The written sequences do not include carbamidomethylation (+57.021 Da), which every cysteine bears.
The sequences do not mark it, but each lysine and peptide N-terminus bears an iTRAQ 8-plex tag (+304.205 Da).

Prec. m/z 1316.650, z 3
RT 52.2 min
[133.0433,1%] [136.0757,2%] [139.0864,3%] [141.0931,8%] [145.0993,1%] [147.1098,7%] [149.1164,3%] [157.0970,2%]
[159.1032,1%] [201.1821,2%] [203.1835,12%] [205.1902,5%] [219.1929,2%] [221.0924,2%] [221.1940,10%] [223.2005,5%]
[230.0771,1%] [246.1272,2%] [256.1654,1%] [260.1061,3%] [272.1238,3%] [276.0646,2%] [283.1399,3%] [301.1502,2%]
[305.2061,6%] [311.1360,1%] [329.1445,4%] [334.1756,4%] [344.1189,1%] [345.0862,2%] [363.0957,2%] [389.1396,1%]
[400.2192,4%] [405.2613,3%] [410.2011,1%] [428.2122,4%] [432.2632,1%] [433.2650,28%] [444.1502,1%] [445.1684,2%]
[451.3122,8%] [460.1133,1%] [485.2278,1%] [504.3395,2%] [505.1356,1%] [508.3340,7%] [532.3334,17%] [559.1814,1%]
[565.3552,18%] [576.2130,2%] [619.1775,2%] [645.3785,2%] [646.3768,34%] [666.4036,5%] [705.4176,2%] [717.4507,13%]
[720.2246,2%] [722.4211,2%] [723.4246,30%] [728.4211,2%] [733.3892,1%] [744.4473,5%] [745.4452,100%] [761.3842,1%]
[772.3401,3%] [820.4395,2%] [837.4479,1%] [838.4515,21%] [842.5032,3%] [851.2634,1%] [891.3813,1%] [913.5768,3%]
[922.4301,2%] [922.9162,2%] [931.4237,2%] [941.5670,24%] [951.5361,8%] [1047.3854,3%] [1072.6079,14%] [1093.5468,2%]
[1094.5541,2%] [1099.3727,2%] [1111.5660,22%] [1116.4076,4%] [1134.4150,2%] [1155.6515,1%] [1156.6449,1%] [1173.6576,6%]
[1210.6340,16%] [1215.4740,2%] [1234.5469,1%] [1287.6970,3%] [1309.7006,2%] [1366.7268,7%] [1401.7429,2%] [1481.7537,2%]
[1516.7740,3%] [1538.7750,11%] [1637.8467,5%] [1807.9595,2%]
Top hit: QVNVPVMTNNDCDSVYGIVGDGVVCIDGTGGK
Match confidence: 99%
Mods: only the fixed ones; Formula: C152[13C]14H271N45[15N]2O57S3; Theoretical neutral mass: 3946.9324 Da; Species: Penaeus vannamei; Order taken from the database: C12-Y16, G17-I18
Marked peaks: 133.04 -> imm(C(cam)); 136.08 -> imm(Y); 157.10 -> internal VG; 221.09 -> internal YG; 230.08 -> internal ND; 256.17 -> internal GVV; 260.11 -> internal VC; 272.12 -> internal VGD; 276.06 -> internal DC; 329.14 -> internal VGDG; 334.18 -> internal YGI; 344.12 -> internal NND; 345.09 -> internal CDS-H2O; 363.10 -> internal CDS; 433.27 -> b_1; 445.17 -> internal TNND; 451.31 -> y_1; 504.34 -> a_2; 505.14 -> internal NDCD; 508.33 -> y_2; 532.33 -> b_2; 565.36 -> y_3; 646.38 -> b_3; 666.40 -> y_4; 705.42 -> y_5-H2O; 717.45 -> a_4; 723.42 -> y_5; 728.42 -> b_4-NH3; 745.45 -> b_4; 761.38 -> y_13-NH3^2; 820.44 -> y_6-H2O; 838.45 -> y_6; 842.50 -> b_5; 913.58 -> a_6; 941.57 -> b_6; 951.54 -> y_7; 1072.61 -> b_7; 1093.55 -> y_8-H2O; 1094.55 -> y_8-NH3; 1111.57 -> y_8; 1155.65 -> b_8-H2O; 1156.64 -> b_8-NH3; 1173.66 -> b_8; 1210.63 -> y_9; 1287.70 -> b_9; 1309.70 -> y_10; 1366.73 -> y_11; 1401.74 -> b_10; 1481.75 -> y_12; 1516.77 -> b_11; 1538.78 -> y_13; 1637.85 -> y_14; 1807.96 -> y_16

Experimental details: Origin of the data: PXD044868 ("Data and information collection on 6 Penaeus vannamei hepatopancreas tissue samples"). The sample analysed here came from Penaeus vannamei. Recorded for this sample: material: hepatopancreas; treatment: white spot syndrome virus infection; time: 12 h post infection. Peptides were produced with trypsin as the protease. Mass spectrometer used: Q Exactive HF.